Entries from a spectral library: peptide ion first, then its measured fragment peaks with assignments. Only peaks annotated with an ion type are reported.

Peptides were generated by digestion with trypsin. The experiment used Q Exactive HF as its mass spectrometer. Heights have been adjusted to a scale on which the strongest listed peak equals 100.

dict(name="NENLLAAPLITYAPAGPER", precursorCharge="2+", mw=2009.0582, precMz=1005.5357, peakList=[(136.076, 27, "Imm-Y"), (175.119, 12, "y1"), (200.140, 14, "internal NL-CO"), (228.135, 13, "internal NL"), (244.093, 58, "b2"), (341.217, 15, "internal NLL"), (358.133, 65, "b3"), (471.218, 25, "b4"), (626.323, 39, "y6"), (860.410, 19, "y8"), (961.466, 32, "y9"), (1284.700, 100, "y12"), (1355.709, 26, "y13"), (1426.765, 41, "y14"), (1539.843, 17, "y15")])
Confidence: 99%

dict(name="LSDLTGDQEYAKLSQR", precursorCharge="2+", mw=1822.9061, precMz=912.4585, peakList=[(136.076, 21, "Imm-Y"), (173.128, 18, "a2"), (175.119, 35, "y1"), (187.145, 7, "internal LT-CO"), (197.129, 9, "internal LT-H2O"), (201.124, 31, "b2"), (203.067, 9, "internal SD"), (215.139, 14, "internal LT"), (216.098, 12, "internal SQ"), (274.104, 9, "internal TGD"), (298.140, 47, "b3-H2O"), (303.179, 8, "y2"), (316.151, 100, "b3"), (390.209, 56, "y3"), (417.198, 16, "internal SDLT"), (485.283, 8, "y4-H2O"), (503.293, 56, "y4"), (530.281, 7, "b5"), (614.366, 7, "y5-NH3"), (631.389, 28, "y5"), (684.329, 8, "b7-H2O"), (702.433, 34, "y6"), (865.488, 41, "y7"), (994.535, 27, "y8"), (1104.594, 6, "y9-H2O"), (1105.555, 10, "y9-NH3"), (1122.602, 30, "y9"), (1237.613, 20, "y10"), (1294.649, 48, "y11"), (1378.668, 8, "y12-NH3"), (1395.688, 51, "y12")])
Confidence: 99%